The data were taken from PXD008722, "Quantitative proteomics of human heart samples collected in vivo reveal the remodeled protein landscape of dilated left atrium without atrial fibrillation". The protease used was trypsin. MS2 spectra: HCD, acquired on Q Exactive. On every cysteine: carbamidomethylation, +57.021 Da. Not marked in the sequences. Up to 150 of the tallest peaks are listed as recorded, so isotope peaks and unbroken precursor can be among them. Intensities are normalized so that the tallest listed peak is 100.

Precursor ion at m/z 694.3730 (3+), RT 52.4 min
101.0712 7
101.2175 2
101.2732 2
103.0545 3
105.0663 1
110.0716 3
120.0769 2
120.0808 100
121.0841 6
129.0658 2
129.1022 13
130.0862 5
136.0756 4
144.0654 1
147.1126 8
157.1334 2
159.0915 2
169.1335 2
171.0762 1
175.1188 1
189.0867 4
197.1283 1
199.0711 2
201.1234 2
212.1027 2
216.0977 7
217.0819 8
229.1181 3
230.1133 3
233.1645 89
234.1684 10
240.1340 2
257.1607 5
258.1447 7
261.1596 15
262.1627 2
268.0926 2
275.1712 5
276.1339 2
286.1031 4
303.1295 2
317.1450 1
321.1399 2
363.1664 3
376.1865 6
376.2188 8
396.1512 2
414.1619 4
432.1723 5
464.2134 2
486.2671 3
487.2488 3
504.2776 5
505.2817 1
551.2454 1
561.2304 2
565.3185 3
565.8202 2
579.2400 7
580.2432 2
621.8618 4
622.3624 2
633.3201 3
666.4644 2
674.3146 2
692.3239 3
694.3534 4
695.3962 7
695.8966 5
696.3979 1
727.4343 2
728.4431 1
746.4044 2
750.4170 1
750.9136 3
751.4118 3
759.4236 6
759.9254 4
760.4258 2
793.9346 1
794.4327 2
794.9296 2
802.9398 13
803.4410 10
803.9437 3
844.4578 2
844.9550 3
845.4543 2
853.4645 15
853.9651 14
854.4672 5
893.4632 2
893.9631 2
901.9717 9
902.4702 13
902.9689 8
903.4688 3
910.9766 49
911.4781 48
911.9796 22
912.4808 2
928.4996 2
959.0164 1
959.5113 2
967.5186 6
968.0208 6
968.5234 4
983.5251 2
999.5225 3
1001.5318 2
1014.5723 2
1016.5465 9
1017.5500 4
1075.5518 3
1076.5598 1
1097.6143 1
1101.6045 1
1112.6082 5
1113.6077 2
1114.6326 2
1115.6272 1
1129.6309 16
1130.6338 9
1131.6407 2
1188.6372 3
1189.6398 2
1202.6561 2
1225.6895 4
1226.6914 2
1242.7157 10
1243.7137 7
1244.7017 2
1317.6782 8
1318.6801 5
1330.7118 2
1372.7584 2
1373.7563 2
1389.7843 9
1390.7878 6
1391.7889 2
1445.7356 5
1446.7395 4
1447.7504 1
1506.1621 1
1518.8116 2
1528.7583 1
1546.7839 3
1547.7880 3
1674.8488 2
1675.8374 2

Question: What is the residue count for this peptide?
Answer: Peptide length = 17 residues.

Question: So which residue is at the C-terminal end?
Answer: K (lysine).

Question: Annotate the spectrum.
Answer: imm Q (101.0712), imm F (120.0808), imm F isotope (121.0841), y1-18 (129.1022), y1-17 (130.0862), y1 (147.1126), int(TS-18) (171.0762), int(TS) (189.0867), int(DT-18) (199.0711), int(ID-28) (201.1234), int(QT-18) (212.1027), int(SQ) (216.0977), int(DT) (217.0819), int(ID) (229.1181), int(QT) (230.1133), a2 (233.1645), a2 isotope (234.1684), y2-18 (257.1607), y2-17 (258.1447), b2 (261.1596), b2 isotope (262.1627), y2 (275.1712), int(QF) (276.1339), int(TSQ) (317.1450), int(SQF) (363.1664), b3 (376.1865), y3 (376.2188), int(DTSQ) (432.1723), int(TSQF) (464.2134), y4-18 (486.2671), y4-17 (487.2488), y4 (504.2776), y4 isotope (505.2817), y9^2+ (565.3185), y9^2+ isotope (565.8202), y10^2+ (621.8618), y10^2+ isotope (622.3624), y5 (633.3201), b6-18 (674.3146), b6 (692.3239), y6 (746.4044), y12-18^2+ (750.4170), y12-17^2+ (750.9136), y12-17^2+ isotope (751.4118), y12^2+ (759.4236), y12^2+ isotope (759.9254), y12^2+ 2nd isotope (760.4258), y13-18^2+ (793.9346), y13-17^2+ (794.4327), y13-17^2+ isotope (794.9296), y13^2+ (802.9398), y13^2+ isotope (803.4410), y13^2+ 2nd isotope (803.9437), y14-17^2+ (844.9550), y14-17^2+ isotope (845.4543), y15-18^2+ (901.9717), y15-17^2+ (902.4702), y15-17^2+ isotope (902.9689), y15-17^2+ 2nd isotope (903.4688), y15^2+ (910.9766), y15^2+ isotope (911.4781), y15^2+ 2nd isotope (911.9796), y15^2+ 3rd isotope (912.4808), y16^2+ (967.5186), y16^2+ isotope (968.0208), y16^2+ 2nd isotope (968.5234), y8-17 (999.5225), y8 (1016.5465), y8 isotope (1017.5500), y9-17 (1112.6082), y9-17 isotope (1113.6077), y9 (1129.6309), y9 isotope (1130.6338), y9 2nd isotope (1131.6407), y10-17 (1225.6895), y10-17 isotope (1226.6914), y10 (1242.7157), y10 isotope (1243.7137), y11-17 (1372.7584), y11-17 isotope (1373.7563), y11 (1389.7843), y11 isotope (1390.7878), y11 2nd isotope (1391.7889)

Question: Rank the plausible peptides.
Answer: FIDTSQFILNRLEQTQK
Estimated confidence: 0.99

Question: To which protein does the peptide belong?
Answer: Mitochondrial import inner membrane translocase subunit Tim8 A (TIMM8A, O60220), residues 70 to 86.

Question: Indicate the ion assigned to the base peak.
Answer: That peak, m/z 120.0808, is imm F: the immonium ion of phenylalanine.

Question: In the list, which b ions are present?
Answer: b2, b3 and b6.

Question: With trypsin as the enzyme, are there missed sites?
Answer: 1 altogether: after R11.